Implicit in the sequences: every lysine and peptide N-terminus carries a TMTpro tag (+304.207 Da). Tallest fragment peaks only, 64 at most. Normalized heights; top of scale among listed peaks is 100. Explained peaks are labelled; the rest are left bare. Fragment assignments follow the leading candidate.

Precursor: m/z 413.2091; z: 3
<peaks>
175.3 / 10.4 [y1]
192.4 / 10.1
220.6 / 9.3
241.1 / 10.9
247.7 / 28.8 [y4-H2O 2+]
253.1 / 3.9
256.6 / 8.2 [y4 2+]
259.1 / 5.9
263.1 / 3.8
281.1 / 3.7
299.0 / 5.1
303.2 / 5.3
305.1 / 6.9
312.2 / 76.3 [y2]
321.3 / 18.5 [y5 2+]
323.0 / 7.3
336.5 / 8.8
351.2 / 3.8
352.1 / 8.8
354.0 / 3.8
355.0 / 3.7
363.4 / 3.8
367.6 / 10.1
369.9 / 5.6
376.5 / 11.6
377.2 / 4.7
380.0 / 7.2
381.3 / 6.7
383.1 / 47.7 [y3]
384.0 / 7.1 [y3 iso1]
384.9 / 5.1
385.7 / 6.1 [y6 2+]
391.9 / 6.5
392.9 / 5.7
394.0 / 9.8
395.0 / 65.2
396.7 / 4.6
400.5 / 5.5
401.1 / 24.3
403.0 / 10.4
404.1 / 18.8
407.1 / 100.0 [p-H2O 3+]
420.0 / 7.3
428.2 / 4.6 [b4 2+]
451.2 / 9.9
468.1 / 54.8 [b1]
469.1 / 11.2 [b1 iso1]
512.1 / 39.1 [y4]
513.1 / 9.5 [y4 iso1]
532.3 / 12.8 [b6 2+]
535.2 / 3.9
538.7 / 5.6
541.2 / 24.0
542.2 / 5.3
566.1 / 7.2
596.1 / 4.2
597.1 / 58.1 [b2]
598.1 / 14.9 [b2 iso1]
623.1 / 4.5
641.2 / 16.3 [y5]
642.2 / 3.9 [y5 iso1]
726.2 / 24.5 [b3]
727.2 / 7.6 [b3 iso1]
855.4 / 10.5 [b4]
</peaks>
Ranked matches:
- YEEEAHR (99%)
Calculated mass: 1236.6060 Da | Matched intensity: 60% | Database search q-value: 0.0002 | Observed mass: 1236.605 Da

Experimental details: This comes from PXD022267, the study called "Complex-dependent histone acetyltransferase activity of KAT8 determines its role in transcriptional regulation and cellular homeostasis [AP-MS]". The sample is from Homo sapiens. The sample: strain: THP-1; material: cells, anti-FLAG immunoprecipitate; treatment: anti-FLAG pull-down; mixed bait: parental, FLAG-KANSL2, FLAG-KANSL3, FLAG-KAT8. Protease used: trypsin. The instrument was Orbitrap Fusion Lumos, and the fragmentation method was CID. The fragment scans are low resolution (about ±0.5 m/z).